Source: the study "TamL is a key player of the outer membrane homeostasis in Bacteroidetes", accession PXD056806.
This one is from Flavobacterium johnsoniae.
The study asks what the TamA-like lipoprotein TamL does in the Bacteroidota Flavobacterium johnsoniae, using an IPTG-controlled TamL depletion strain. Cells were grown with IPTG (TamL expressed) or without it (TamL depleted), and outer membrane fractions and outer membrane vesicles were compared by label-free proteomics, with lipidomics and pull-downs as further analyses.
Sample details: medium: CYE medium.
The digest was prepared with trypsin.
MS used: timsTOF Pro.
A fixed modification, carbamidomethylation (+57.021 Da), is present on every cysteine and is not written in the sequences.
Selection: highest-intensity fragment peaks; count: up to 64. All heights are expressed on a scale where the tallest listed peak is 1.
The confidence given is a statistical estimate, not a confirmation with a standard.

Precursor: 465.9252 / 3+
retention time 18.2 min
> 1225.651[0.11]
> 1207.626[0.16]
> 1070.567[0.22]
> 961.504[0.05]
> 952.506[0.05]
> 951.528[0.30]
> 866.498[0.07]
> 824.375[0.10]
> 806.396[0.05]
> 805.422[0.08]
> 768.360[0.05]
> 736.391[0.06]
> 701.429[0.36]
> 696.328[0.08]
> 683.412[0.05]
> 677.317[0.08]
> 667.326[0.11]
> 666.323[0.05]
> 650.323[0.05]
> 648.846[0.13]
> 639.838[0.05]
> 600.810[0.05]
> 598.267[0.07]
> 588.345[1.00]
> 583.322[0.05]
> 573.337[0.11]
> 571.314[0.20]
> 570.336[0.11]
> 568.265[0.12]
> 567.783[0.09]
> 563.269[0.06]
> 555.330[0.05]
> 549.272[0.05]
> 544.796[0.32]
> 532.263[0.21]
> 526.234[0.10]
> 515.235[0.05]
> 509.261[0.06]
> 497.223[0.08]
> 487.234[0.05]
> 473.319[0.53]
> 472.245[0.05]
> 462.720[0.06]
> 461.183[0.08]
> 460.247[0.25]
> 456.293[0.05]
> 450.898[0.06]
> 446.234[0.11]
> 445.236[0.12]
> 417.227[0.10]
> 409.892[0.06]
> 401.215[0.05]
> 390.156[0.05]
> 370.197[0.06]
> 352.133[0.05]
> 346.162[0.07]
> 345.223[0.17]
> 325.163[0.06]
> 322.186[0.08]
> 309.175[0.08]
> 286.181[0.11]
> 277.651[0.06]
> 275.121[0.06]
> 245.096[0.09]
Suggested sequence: VAHHSYLDGLRK (0.90)
Mods: none; Elemental formula: C62H98N20O17; Calculated monoisotopic mass: 1394.7419 Da; Share of listed intensity explained: 57%; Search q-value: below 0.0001; Precursor neutral mass: 1394.754 Da; Residues the ladder does not order: G9-K12
Peaks accounted for: 346.162 internal AHH, 445.236 b4, 456.293 y4-NH3, 460.247 parent-NH3^3, 473.319 y4, 532.263 b5, 544.796 y9^2, 570.336 y5-H2O, 571.314 y5-NH3, 588.345 y5, 639.838 y11-H2O^2, 648.846 y11^2, 677.317 b6-H2O, 683.412 y6-H2O, 701.429 y6, 951.528 y8, 1070.567 y9-H2O, 1207.626 y10-H2O, 1225.651 y10